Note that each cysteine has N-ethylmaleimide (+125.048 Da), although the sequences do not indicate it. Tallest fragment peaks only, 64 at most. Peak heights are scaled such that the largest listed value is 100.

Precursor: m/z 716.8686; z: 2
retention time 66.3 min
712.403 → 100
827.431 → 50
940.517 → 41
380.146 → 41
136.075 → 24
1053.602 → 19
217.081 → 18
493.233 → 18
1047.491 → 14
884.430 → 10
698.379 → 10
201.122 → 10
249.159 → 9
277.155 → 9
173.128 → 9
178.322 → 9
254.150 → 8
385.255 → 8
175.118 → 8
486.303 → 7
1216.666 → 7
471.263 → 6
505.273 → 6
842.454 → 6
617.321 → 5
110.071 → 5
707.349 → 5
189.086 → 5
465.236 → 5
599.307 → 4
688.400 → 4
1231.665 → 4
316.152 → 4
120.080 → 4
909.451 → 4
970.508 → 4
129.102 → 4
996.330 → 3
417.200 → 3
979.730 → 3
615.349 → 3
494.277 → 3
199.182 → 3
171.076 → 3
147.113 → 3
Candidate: SEYLLDPETPLR (prob. 0.99)
PTMs: none; Calculated mass: 1431.7246 Da; Error: -1.3 ppm; Share of listed intensity explained: 71%; Bonds covered: 9 of 11; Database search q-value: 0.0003; Precursor neutral mass: 1431.723 Da; Residues the ladder does not order: S1-E2, P10-L11
Annotation:
ion	m/z
y6	712.403
y7	827.431
y8	940.517
b3	380.146
imm. Y	136.075
y9	1053.602
b2	217.081
b4	493.233
internal-YL-CO	249.159
internal-YL	277.155
y3	385.255
y1	175.118
y4	486.303
y10	1216.666
a2	189.086
a4	465.236
y5	615.349

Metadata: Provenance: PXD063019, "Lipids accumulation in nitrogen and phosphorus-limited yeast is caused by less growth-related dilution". Species listed for the study: Yarrowia lipolytica and Rhodotorula toruloides. Experimental condition: strain: IFO0880; material: cells; method: label-free data-dependent acquisition, Orbitrap Fusion Lumos. Digest: trypsin. Dissociation method: HCD.